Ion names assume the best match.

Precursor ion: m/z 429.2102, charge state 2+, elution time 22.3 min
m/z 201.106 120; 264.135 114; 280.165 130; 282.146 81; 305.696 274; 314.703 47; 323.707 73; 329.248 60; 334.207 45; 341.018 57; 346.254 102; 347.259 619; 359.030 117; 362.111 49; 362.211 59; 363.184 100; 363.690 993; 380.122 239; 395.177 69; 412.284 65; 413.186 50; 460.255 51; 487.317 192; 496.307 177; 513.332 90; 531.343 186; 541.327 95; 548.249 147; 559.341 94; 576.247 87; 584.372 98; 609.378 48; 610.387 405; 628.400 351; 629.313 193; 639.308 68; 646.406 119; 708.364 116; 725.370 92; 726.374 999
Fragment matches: 347.26 y3 +PVK(+4) | 629.31 y5 +TT(ph) | 726.37 y6 +P | 363.69 y6²⁺ | 329.25 y3-H2O | 531.34 y5-H3PO4 | 628.40 y6-H3PO4 | 708.36 y6-H2O | 314.70 y6-H3PO4²⁺ | 413.19 b4-H3PO4 | 201.11 a2 | 362.11 int. PTT(ph)-H2O | 380.12 int. PTT(ph) | 576.25 int. PTT(ph)PV
ID: MPTT(ph)PVK(+4)
ID confidence: 60%
Could also be: MPT(ph)TPVK(+4) [35%]
Positional isomers that this scan does not fully resolve.
Taxon: Homo sapiens
Neutral mass: 856.406 Da

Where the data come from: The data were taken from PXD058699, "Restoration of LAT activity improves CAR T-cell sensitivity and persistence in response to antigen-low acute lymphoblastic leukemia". Organism(s): Homo sapiens. Sample details: strain: Jurkat (CD22BBz CAR clone) co-incubated with NALM6; material: cells; time: 15 min co-incubation; extract: phosphopeptides (TiO2 and Fe-NTA enrichment); fraction: high pH fraction 5. Enzyme: trypsin. Data were collected with HCD fragmentation on Q Exactive HF-X.